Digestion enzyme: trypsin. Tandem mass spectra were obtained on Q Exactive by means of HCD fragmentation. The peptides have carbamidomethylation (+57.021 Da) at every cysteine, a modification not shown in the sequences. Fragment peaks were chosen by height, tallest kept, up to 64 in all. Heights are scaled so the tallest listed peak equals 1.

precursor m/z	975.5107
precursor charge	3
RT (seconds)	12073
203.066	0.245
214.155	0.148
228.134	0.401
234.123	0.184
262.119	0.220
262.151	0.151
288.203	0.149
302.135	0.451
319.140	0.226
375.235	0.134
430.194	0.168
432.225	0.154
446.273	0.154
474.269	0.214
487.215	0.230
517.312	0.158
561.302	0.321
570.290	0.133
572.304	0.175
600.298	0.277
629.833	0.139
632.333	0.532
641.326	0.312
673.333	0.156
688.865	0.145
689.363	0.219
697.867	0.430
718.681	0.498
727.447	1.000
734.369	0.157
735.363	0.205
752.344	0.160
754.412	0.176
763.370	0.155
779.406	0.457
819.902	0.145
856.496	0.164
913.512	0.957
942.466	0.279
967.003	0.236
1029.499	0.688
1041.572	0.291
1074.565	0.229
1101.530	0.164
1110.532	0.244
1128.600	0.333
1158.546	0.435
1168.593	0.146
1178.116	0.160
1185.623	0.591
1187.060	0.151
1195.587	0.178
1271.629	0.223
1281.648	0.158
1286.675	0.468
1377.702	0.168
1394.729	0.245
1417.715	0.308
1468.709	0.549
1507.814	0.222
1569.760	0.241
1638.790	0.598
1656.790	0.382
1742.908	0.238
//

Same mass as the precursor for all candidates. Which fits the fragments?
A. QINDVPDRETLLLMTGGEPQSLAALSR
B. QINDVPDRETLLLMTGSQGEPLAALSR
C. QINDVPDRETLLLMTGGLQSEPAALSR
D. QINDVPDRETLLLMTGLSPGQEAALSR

Candidate B.

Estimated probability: 99%
Annotation: a2 214.155, IN internal 228.134, y2 262.151, y3 375.235, y4 446.273, y5 517.312, b5 570.290, b11 2+ 641.326, b12-H2O 2+ 688.865, b12-H2O 2+ isotope 689.363, b12 2+ 697.867, y7 727.447, b13 2+ 754.412, y8 856.496, y9 913.512, y10 1041.572, y11 1128.600, y12-NH3 1168.593, y22 2+ 1178.116, y12 1185.623, b11 1281.648, y13 1286.675, b12-NH3 1377.702, b12 1394.729, y14 1417.715, b13 1507.814